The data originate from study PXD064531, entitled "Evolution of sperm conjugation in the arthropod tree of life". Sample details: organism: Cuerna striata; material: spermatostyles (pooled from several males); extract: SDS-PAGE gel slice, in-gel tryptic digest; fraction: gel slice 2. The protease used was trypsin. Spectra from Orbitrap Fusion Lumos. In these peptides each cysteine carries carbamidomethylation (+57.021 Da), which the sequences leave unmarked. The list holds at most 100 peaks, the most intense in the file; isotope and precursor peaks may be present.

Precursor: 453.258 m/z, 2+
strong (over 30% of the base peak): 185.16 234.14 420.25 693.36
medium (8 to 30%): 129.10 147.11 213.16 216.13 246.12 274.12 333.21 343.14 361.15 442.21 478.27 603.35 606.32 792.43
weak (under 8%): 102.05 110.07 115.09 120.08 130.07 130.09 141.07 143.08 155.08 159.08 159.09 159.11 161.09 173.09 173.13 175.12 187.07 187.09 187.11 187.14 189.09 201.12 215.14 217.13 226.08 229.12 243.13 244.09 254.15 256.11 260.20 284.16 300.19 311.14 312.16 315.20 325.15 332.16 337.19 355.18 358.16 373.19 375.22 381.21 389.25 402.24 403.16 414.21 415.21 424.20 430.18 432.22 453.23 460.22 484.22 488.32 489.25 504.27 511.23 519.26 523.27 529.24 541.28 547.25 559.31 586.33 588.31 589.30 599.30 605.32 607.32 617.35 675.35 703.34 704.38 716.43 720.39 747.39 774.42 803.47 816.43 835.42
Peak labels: 147.11 is y1, 234.14 is y2, 333.21 is y3, 420.25 is y4, 606.32 is y5, 693.36 is y6, 792.43 is y7, 213.16 is b2, 300.19 is b3, 129.10 is y1-H2O, 130.09 is y1-NH3, 216.13 is y2-H2O, 315.20 is y3-H2O, 402.24 is y4-H2O, 588.31 is y5-H2O, 589.30 is y5-NH3, 675.35 is y6-H2O, 774.42 is y7-H2O, 185.16 is a2, 159.11 is VS-CO internal, 187.11 is VS internal, 246.12 is SW-CO internal, 256.11 is SW-H2O internal, 274.12 is SW internal, 343.14 is SWS-H2O internal, 355.18 is VSW-H2O internal, 361.15 is SWS internal, 373.19 is VSW internal, 460.22 is VSWS internal, 159.09 is immonium W
Best match: LVSWSVSK - confident, 99%
Chemical formula: C42H68N10O12 | Monoisotopic mass: 904.5018 Da | Share of listed intensity explained: 72% | Cleavages seen: 7 of 7 | Protein match: PLAT domain-containing protein (g.19233, A0A1B6GEY0) | Protein positions: 1853-1860 | Precursor neutral mass: 904.501 Da | Order not shown by the fragments: none
Apparently also in the isolation window: ADLEPFSK [z=2] - 187.07 is b2, 381.21 is y3, 478.27 is y4, 720.39 is y6, 835.42 is y7